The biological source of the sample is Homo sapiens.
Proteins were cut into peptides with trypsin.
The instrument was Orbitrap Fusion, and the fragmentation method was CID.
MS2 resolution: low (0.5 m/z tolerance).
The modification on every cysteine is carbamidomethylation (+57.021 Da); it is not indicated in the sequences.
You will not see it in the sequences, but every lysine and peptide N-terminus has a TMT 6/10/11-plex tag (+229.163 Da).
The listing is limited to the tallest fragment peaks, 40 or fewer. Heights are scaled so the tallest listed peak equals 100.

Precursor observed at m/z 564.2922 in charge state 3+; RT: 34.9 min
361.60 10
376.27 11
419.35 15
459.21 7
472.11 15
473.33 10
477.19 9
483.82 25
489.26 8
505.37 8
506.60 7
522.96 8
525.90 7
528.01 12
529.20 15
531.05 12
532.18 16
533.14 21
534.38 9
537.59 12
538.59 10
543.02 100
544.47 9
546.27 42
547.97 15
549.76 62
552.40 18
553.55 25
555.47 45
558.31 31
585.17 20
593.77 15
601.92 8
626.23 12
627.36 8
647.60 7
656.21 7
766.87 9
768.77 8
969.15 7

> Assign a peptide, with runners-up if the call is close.
NQLHDEVHQWR, probability 99%

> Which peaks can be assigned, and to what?
| m/z | ion |
|---|---|
| 489.26 | y3 |
| 626.23 | y4 |
| 969.15 | y7 |
| 553.55 | y8 2+ |
| 585.17 | b3 |
| 361.60 | b4 2+ |
| 419.35 | b5 2+ |
| 483.82 | b6 2+ |
| 533.14 | b7 2+ |
| 472.11 | b2 or y3-NH3 |
| 558.31 | precursor-H2O 3+ |

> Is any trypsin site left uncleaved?
Missed cleavages: none.

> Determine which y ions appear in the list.
y3, y4, y7 and y8.

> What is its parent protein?
Neuroendocrine convertase 2 (PCSK2, P16519), residues 420 to 430.

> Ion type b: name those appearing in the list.
b3, b4, b5, b6 and b7.